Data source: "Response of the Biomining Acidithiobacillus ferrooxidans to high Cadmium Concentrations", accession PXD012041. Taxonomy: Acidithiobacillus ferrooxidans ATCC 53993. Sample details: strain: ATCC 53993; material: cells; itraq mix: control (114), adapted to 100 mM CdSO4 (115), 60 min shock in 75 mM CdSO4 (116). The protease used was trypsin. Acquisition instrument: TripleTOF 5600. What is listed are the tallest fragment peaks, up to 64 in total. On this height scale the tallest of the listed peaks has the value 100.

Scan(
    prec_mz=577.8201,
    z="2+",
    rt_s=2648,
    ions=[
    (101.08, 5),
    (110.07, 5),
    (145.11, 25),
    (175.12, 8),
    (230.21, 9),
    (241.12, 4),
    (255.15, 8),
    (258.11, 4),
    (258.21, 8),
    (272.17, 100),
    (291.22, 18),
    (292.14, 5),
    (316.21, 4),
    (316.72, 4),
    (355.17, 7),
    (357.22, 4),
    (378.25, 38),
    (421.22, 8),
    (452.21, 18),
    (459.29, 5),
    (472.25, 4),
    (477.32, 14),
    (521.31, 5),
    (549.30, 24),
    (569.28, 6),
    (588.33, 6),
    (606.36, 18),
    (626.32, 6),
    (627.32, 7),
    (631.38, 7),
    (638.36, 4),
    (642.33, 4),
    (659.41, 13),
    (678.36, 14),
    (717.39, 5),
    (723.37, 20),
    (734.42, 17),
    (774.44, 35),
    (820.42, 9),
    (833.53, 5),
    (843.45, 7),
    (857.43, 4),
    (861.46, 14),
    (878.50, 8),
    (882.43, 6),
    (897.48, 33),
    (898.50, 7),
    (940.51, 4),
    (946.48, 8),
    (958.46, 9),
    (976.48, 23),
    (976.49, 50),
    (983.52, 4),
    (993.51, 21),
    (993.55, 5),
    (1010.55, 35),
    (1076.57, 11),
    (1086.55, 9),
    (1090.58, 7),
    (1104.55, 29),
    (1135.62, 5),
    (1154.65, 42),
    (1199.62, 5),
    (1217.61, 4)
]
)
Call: (itraq4)-IYQEVSK(itraq4) - very likely, 90%
Theoretical neutral mass: 1153.6587 Da; Cleavages seen: 5 of 6; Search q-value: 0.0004; Species: Acidithiobacillus ferrooxidans; Neutral mass: 1153.626 Da; Residues whose order the peaks leave open: S6-K7
Marked peaks: 378.25 y2, 477.32 y3, 521.31 a3, 606.36 y4, 678.36 b4, 717.39 y5-NH3, 734.42 y5, 897.48 y6